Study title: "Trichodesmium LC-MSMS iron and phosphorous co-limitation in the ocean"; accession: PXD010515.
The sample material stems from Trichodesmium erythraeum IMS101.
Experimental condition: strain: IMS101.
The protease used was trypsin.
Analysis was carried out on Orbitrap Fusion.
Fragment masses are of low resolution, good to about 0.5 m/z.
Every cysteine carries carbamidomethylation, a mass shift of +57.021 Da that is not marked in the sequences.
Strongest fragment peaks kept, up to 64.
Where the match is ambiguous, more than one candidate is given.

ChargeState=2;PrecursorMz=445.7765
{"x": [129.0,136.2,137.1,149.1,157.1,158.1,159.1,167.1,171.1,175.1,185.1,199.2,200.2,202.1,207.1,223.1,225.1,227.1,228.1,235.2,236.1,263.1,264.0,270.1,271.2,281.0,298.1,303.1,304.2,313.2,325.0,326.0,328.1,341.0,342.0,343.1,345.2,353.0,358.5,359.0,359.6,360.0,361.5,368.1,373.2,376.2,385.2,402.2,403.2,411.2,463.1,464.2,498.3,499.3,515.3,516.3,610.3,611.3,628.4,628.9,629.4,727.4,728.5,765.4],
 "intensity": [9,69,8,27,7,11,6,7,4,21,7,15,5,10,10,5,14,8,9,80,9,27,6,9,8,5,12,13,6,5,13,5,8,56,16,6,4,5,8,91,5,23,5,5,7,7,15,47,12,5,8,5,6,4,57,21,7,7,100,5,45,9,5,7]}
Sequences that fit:
#1 YVIIGGLR (almost certain)
Modified residues: none
Calculated monoisotopic mass: 889.5385 Da
Mass error: -0.1 ppm
Bonds covered: 6 of 7
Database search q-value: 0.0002
Neutral mass: 889.538 Da
Fragment annotation:
628.4,y6+
235.2,a2+
515.3,y5+
402.2,y4+
263.1,b2+
175.1,y1+
516.3,y5+ 13C
403.2,y4+ 13C
158.1,y1-NH3+
270.1,y2-H2O+
727.4,y7+
328.1,y3-NH3+
157.1,y1-H2O+
611.3,y6-NH3+
376.2,b3+
498.3,y5-NH3+
728.5,y7+ 13C
345.2,y3+